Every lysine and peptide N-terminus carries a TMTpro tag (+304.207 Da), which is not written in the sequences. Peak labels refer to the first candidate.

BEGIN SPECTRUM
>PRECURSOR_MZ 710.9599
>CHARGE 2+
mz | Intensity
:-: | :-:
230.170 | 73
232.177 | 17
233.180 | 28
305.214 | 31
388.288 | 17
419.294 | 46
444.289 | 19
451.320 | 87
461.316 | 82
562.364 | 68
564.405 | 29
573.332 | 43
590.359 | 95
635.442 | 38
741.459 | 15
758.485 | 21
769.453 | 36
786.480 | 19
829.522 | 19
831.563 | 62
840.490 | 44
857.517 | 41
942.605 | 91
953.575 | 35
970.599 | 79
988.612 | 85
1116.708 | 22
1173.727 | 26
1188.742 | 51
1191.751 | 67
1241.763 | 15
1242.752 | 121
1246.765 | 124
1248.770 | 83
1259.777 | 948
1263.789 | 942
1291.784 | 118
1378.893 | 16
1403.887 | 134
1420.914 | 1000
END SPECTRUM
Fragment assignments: 451.320: y1 | 564.405: y2 | 635.442: y3 | 831.563: y5 | 461.316: b1 | 590.359: b2 | 786.480: b4 | 857.517: b5 | 970.599: b6 | 573.332: b2-NH3 | 769.453: b4-NH3 | 840.490: b5-NH3 | 953.575: b6-NH3 | 562.364: a2 | 758.485: a4 | 829.522: a5 | 942.605: a6 | 1420.914: precursor | 305.214: whole tag
Candidate: REPVAIK
Est. probability: 0.99
Modified residues: only the fixed ones | Molecular formula: C52[13C]14H115N13[15N]4O16 | Precursor mass error: -0.4 ppm | Backbone bonds with an ion: 5 of 6 | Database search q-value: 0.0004 | Source protein: Titin (TTN, Q8WZ42) | Organism: Homo sapiens

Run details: The sample was sourced from Homo sapiens. The proteins were cleaved with trypsin. For these measurements the instrument was Q Exactive HF-X. Processing: isotope clusters collapsed and converted to charge 1; other peaks left as measured.